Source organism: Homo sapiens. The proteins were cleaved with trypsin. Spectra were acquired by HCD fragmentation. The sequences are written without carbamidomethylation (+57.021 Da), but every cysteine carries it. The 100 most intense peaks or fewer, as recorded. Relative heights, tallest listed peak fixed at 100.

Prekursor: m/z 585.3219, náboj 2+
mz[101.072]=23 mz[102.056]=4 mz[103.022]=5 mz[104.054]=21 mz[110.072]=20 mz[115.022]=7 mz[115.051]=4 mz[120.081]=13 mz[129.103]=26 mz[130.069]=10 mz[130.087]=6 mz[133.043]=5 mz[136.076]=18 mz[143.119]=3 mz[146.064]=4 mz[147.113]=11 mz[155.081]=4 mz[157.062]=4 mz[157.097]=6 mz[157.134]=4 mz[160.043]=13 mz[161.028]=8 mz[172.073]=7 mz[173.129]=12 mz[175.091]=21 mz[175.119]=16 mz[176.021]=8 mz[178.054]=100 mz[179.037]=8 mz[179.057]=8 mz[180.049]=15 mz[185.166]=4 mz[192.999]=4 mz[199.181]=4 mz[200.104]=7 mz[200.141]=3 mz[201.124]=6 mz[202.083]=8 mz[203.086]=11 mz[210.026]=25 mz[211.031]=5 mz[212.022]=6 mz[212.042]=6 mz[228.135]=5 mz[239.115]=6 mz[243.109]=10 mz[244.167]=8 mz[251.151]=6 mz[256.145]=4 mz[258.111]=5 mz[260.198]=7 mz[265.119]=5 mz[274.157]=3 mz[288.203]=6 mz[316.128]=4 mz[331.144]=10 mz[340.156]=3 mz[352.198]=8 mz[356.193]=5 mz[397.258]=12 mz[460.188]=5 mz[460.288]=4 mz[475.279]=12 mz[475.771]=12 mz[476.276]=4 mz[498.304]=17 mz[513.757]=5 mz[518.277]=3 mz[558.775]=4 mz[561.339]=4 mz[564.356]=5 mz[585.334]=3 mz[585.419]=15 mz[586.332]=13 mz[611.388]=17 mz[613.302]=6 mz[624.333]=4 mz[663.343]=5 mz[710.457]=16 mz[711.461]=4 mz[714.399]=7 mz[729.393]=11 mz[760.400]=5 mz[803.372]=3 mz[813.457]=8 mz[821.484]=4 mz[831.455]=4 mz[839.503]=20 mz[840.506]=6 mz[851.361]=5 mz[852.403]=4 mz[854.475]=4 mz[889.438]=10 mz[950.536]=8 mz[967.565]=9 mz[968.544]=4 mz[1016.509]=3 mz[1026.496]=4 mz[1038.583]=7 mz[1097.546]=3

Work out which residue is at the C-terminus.
K = lysine.

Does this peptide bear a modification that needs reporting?
No reportable modification.

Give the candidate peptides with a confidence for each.
MAQEVLTHLK (confidence 99%)

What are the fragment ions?
101.072 (Imm-Q), 102.056 (Imm-E), 104.054 (Imm-M), 110.072 (Imm-H), 129.103 (y1-H2O), 130.087 (y1-NH3), 147.113 (y1), 175.091 (a2), 203.086 (b2), 260.198 (y2), 331.144 (b3), 352.198 (internal-LTH), 397.258 (y3), 460.188 (b4), 475.279 (y8-H2O++), 475.771 (y8-NH3++), 476.276 (y8-NH3++ isotope), 498.304 (y4), 611.388 (y5), 710.457 (y6), 711.461 (y6 isotope), 821.484 (y7-H2O), 839.503 (y7), 840.506 (y7 isotope), 950.536 (y8-NH3), 967.565 (y8)